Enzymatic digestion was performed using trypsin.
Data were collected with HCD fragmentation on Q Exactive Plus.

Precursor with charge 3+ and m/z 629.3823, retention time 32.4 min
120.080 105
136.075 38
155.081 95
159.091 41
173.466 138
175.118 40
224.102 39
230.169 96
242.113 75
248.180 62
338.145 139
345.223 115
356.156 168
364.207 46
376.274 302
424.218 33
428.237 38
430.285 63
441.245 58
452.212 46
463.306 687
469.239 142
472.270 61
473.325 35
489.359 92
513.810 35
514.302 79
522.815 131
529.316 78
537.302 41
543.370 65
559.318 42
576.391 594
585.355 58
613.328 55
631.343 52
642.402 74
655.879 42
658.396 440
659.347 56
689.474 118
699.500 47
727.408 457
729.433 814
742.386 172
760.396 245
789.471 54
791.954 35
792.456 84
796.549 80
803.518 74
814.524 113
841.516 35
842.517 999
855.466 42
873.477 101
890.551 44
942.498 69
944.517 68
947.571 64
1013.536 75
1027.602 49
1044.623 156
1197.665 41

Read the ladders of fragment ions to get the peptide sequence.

The precursor, m/z 629.3823 with charge state 3+, has neutral mass 1885.125 Da.

The y ions, taken from the C-terminus, build up from water plus a proton (19.018):
y1 376.274: +357.256 = K(+229.16)
y2 463.306: +87.032 = S
y3 576.391: +113.085 = L/I
y4 689.474: +113.083 = L/I
y5 803.518: +114.044 = N
y6 890.551: +87.033 = S
y7 947.571: +57.020 = G
y8 1044.623: +97.052 = P
Remainder from the last y ion to MH+: 841.51 = a gap of unknown composition

Start at 1.007 (a proton) and follow the b series from the N-terminus:
b2 430.285: +429.278 = a mass that would fit L/I + S, or T + V, after taking off the terminal +229.16
b3 543.370: +113.085 = L/I
b4 658.396: +115.026 = D
b5 729.433: +71.037 = A
b6 842.517: +113.084 = L/I
b 1197.665: +355.148 = a gap of unknown composition

That gives [429.278 Da]LDALPGSNLLSK[+229.1629]; these steps do not settle the rest. Any L could be I.

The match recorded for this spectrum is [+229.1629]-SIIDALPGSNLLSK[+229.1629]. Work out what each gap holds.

The gap of 429.278 is [+229.1629]-SI, calculated 429.279.
Calculated mass 1885.129 Da; observed 1885.125 Da.

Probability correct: 99%
Assigned peaks:
y1 376.274
y2 463.306
y3 576.391
y4 689.474
y5 803.518
y6 890.551
y7 947.571
y8 1044.623
y8²⁺ 522.815
b2 430.285
b3 543.370
b4 658.396
b5 729.433
b6 842.517
b10 1197.665
y8-NH3 1027.602
y8-H2O²⁺ 513.810
y8-NH3²⁺ 514.302
a6 814.524
PG internal 155.081
PGS-H2O internal 224.102
PGS internal 242.113
PGSN internal 356.156
PGSNL internal 469.239
cleaved tag 230.169